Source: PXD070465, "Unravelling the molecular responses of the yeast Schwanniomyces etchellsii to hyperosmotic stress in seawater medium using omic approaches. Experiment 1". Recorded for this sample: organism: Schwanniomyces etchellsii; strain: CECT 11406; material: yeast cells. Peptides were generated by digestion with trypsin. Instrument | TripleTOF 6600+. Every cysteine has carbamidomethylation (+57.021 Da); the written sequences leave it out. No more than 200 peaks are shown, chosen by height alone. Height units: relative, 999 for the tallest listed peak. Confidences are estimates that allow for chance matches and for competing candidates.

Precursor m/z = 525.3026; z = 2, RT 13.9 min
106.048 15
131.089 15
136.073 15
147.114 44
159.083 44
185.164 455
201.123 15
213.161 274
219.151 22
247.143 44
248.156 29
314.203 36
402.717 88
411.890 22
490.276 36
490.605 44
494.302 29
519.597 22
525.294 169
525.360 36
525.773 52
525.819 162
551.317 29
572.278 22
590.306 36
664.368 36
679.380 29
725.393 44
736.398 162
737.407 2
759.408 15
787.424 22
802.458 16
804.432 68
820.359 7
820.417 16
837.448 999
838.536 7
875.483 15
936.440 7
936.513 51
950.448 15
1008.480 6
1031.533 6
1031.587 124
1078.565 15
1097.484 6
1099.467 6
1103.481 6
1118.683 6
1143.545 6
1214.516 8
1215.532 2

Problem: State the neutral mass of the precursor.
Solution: The m/z less the proton mass (1.00728), all multiplied by 2, is 1048.591 Da.

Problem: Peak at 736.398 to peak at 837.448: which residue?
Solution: The separation is 101.050, consistent with threonine (T) at residue mass 101.048.

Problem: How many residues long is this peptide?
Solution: 10 residues long.

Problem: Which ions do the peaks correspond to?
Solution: 147.114 -> y1; 248.156 -> y2; 494.302 -> y4; 551.317 -> y5; 679.380 -> y6; 736.398 -> y7; 837.448 -> y8; 936.513 -> y9; 213.161 -> b2; 314.203 -> b3; 802.458 -> b8; 820.417 -> y8-NH3; 185.164 -> a2; 201.123 -> VT internal; 219.151 -> FV-CO internal; 247.143 -> FV internal; 737.407 -> y7 iso1

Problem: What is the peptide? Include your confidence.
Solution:
* LVTGQGFVTK (99%)

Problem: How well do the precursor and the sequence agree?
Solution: The calculated m/z is 525.3031, so the error is -1.0 ppm.

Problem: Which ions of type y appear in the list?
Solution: y1, y2, y4, y5, y6, y7, y8 and y9.